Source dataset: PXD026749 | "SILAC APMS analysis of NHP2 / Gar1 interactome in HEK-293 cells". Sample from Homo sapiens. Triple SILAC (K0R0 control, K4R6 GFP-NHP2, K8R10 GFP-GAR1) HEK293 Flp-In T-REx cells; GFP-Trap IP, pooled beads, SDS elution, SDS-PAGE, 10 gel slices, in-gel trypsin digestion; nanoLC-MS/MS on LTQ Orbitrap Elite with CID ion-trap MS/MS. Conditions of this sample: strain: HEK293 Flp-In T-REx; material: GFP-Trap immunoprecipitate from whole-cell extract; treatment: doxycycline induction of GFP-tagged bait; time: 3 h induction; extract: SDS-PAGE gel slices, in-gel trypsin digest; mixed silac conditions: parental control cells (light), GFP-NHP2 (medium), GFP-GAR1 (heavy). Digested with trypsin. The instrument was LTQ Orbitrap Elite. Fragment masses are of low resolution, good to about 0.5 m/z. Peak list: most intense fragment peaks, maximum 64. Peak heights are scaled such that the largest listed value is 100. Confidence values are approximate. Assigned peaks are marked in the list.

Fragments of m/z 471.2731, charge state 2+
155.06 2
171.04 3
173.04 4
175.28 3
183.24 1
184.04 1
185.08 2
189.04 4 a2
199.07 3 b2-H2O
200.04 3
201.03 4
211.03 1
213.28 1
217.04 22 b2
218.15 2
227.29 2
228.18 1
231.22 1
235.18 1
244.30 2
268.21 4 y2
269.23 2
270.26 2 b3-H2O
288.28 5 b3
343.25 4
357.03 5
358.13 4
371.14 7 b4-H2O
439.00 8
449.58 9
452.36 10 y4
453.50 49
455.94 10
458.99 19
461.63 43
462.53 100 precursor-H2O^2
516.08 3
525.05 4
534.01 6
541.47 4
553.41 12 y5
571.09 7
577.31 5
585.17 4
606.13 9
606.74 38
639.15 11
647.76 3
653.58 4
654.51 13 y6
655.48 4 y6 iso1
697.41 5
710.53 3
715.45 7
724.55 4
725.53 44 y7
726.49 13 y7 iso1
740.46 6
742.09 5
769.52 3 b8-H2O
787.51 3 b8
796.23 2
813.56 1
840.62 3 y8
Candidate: TDATTAIIK(+8.01), probability 0.99
Modifications: a heavy SILAC label on K9
Taxon: Homo sapiens
Order taken from the database: A6-I7